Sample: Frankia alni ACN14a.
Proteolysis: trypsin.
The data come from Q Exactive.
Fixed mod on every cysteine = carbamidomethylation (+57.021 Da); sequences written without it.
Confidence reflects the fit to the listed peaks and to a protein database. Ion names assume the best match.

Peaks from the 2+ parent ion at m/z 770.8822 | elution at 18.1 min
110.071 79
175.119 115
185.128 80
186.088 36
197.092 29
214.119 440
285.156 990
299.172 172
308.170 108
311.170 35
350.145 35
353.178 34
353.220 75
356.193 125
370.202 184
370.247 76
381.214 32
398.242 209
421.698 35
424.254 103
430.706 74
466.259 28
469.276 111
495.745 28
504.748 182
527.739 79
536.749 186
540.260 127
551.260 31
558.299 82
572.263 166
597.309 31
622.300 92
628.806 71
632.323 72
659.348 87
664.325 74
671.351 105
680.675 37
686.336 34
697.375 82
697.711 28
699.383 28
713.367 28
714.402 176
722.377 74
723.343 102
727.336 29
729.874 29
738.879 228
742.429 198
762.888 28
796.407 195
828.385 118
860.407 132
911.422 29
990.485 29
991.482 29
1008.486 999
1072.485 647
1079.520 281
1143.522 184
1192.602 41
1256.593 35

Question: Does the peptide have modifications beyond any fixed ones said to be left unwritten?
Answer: Affirmative: oxidation on M14.

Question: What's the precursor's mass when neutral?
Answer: Computed: 1539.750 Da. Method: (m/z − 1.00728) × 2.

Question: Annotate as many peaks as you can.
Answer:
mz,ion
175.119,y(1)+ +R
551.260,y(5)+
622.300,y(6)+ +A
723.343,y(7)+ +T
860.407,y(8)+ +H
430.706,y(8)++
1072.485,y(10)+ +PD
536.749,y(10)++
1143.522,y(11)+ +A
572.263,y(11)++
1256.593,y(12)+ +L
628.806,y(12)++
664.325,y(13)++ +A
214.119,b(2)+ +VN
285.156,b(3)+ +A
398.242,b(4)+ +L
469.276,b(5)+ +A
558.299,y(6)-CH4SO+
659.348,y(7)-CH4SO+
796.407,y(8)-CH4SO+
421.698,y(8)-H2O++
1008.486,y(10)-CH4SO+
504.748,y(10)-CH4SO++
527.739,y(10)-H2O++
1079.520,y(11)-CH4SO+
1192.602,y(12)-CH4SO+
632.323,y(13)-CH4SO++
197.092,b(2)-NH3+
381.214,b(4)-NH3+
370.247,a(4)+
738.879,parent-CH4SO++
185.128,int(AL)
186.088,int(NA)
299.172,int(NAL)
350.145,int(PDH)
353.220,int(ALAP)
110.071,Imm-H

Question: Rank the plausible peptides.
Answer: {"VNALAPDHTATAGM[Oxidation]R": 0.99}

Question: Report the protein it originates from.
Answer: Short-chain dehydrogenase (FRAAL5011, Q0RFU0), residues 191 to 205.